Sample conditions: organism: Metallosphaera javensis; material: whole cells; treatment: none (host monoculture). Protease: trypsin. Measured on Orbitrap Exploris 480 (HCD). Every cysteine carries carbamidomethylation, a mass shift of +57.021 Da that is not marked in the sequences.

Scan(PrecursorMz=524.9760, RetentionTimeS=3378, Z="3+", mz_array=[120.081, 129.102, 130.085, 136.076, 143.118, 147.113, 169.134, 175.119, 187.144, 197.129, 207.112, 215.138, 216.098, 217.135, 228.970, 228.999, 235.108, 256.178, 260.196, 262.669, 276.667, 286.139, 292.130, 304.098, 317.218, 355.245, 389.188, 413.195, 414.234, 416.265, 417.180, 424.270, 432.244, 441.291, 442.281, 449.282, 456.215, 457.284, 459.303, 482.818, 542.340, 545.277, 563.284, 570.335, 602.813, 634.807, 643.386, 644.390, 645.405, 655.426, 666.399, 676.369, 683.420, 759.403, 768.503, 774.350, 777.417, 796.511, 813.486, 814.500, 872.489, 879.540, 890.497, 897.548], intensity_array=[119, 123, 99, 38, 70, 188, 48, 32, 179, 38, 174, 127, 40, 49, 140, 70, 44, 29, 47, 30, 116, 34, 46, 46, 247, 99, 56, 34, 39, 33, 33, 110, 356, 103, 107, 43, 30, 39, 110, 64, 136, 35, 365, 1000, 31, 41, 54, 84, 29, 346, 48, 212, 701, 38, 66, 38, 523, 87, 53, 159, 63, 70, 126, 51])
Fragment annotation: 147.113 [y1], 260.196 [y2], 317.218 [y3], 432.244 [y4], 563.284 [y5], 676.369 [y6], 777.417 [y7], 890.497 [y8], 256.178 [b2], 355.245 [b3], 442.281 [b4], 570.335 [b5], 683.420 [b6], 796.511 [b7], 897.548 [b8], 449.282 [b8++], 129.102 [y1-H2O], 130.085 [y1-NH3], 414.234 [y4-H2O], 545.277 [y5-H2O], 759.403 [y7-H2O], 872.489 [y8-H2O], 120.081 [b2-NH3++], 424.270 [b4-H2O], 276.667 [b5-H2O++], 666.399 [b6-NH3], 879.540 [b8-H2O], 542.340 [a5], 655.426 [a6], 187.144 [internal LT-CO], 197.129 [internal LT-H2O], 215.138 [internal LT], 216.098 [internal SQ], 286.139 [internal DGI], 304.098 [internal MDG], 417.180 [internal LMDG]
Peptide matches:
1) RVVSQLLTLMDGIK (almost certain)
Cleavages seen: 12 of 13 | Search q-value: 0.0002 | Order taken from the database: R1-V2